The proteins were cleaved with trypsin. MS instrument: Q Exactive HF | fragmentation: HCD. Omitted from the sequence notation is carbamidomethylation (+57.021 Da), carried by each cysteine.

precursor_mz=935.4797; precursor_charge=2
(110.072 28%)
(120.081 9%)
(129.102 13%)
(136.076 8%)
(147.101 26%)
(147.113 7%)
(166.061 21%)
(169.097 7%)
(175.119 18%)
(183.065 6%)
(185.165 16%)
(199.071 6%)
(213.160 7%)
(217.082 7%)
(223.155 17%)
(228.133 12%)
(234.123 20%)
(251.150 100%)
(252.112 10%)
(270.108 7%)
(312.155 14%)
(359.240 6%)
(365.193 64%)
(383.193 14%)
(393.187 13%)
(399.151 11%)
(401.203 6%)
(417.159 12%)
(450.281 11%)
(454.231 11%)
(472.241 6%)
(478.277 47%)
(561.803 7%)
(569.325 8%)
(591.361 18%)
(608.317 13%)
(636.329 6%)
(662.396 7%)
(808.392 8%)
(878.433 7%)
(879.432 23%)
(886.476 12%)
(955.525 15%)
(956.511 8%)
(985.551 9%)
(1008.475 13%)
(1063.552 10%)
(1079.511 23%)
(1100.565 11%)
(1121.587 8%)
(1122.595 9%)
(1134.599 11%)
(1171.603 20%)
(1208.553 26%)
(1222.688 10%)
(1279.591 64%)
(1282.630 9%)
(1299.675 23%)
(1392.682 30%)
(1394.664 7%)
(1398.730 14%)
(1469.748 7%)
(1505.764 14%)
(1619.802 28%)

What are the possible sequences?
LHNLIAEAEAAEAQAYR (confidence 99%)

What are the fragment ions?
mz,ion
110.072,imm. H
136.076,imm. Y
175.119,y1
223.155,a2
228.133,int. NL
251.150,b2
252.112,int. HN
365.193,b3
450.281,a4
478.277,b4
591.361,b5
608.317,y5
662.396,b6
808.392,y7
879.432,y8
1008.475,y9
1079.511,y10
1208.553,y11
1279.591,y12
1392.682,y13
1505.764,y14
1619.802,y15

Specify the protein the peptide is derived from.
Tetratricopeptide repeat protein 29 (p44, A9ZPM1), residues 35 to 51.

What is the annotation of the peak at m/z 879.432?
At m/z 879.432: y8, corresponding to the last 8 residues (AAEAQAYR), charge 1+.